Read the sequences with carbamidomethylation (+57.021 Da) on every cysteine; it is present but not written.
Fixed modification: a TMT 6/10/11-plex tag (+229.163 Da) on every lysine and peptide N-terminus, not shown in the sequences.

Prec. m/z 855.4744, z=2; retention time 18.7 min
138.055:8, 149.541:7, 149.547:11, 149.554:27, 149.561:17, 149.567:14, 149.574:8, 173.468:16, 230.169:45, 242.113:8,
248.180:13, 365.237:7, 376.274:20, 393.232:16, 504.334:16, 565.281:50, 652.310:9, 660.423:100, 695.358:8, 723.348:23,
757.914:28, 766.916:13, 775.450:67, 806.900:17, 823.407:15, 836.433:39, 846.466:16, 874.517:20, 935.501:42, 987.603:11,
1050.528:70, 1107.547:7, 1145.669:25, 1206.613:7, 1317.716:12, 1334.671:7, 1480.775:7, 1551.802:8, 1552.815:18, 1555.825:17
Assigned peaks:
- y1 +K, 376.274
- y2 +Q, 504.334
- y4 +GV, 660.423
- y5 +D, 775.450
- y6 +V, 874.517
- y7 +L, 987.603
- y9 +SA, 1145.669
- y11 +GD, 1317.716
- b1 +Y, 393.232
- b3 +GD, 565.281
- b4 +S, 652.310
- b5 +A, 723.348
- b6 +L, 836.433
- b7 +V, 935.501
- b8 +D, 1050.528
- b9 +G, 1107.547
- b10 +V, 1206.613
- b11 +Q, 1334.671
- a1, 365.237
- a5, 695.358
- prec-H2O^2, 846.466
- whole tag, 230.169
Peptide call: YGDSALVDGVQK [99%]
PTMs: only the fixed ones | Calculated mass: 1708.9401 Da | Source protein: acetyl-CoA C-acetyltransferase (CTHT_0054890, G0SBV1) | Residues: 138-149 | Species: Chaetomium thermophilum

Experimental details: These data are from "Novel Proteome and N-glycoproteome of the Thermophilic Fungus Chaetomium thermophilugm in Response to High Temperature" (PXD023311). The sample material stems from Thermochaetoides thermophila. Experimental condition: strain: CGMCC 3.17990; material: mycelium; medium: CCM medium; time: 3 days growth; temperature: 30, 50 and 55 °C mixed in one TMT set; fraction: 13. Proteolytic enzyme: trypsin. The measurements used Q Exactive Plus as the mass spectrometer and HCD for fragmentation.